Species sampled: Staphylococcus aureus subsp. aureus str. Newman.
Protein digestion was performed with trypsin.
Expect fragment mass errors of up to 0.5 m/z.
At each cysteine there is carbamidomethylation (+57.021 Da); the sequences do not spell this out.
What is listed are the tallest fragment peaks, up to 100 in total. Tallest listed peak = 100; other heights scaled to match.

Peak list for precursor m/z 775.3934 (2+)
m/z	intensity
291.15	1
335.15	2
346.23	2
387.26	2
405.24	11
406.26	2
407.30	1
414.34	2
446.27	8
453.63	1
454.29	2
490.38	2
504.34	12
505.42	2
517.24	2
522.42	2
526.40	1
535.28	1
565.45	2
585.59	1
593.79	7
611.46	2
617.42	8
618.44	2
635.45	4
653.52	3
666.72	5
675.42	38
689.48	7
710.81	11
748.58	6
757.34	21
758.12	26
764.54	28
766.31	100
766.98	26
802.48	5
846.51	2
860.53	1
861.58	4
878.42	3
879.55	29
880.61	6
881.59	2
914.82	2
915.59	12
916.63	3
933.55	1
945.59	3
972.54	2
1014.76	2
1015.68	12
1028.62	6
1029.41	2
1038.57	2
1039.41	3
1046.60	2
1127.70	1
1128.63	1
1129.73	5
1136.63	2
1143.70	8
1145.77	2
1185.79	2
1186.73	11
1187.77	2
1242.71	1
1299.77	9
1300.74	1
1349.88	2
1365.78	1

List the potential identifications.
EAYGNK(+8)DFIVGYR(+10)
ID confidence: 99%

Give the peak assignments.
405.24 y_3 +GYR(+10); 504.34 y_4 +V; 617.42 y_5 +I; 764.54 y_6 +F; 879.55 y_7 +D; 1015.68 y_8 +K(+8); 1129.73 y_9 +N; 565.45 y_9++; 1186.73 y_10 +G; 675.42 y_11++ +Y; 710.81 y_12++ +A; 933.55 b_8; 1046.60 b_9 +I; 1145.77 b_10 +V; 1365.78 b_12 +GY; 387.26 y_3-H2O; 861.58 y_7-H2O; 346.23 b_3-H2O; 653.52 b_6-H2O; 915.59 b_8-H2O; 1028.62 b_9-H2O; 766.31 precursor-H2O++; 406.26 y_3 iso1; 505.42 y_4 iso1; 618.44 y_5 iso1; 880.61 y_7 iso1; 916.63 b_8-H2O iso1; 1187.77 y_10 iso1

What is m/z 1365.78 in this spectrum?
m/z 1365.78 is due to b_12, that is, the first 12 residues (EAYGNKDFIVGY), charge 1+.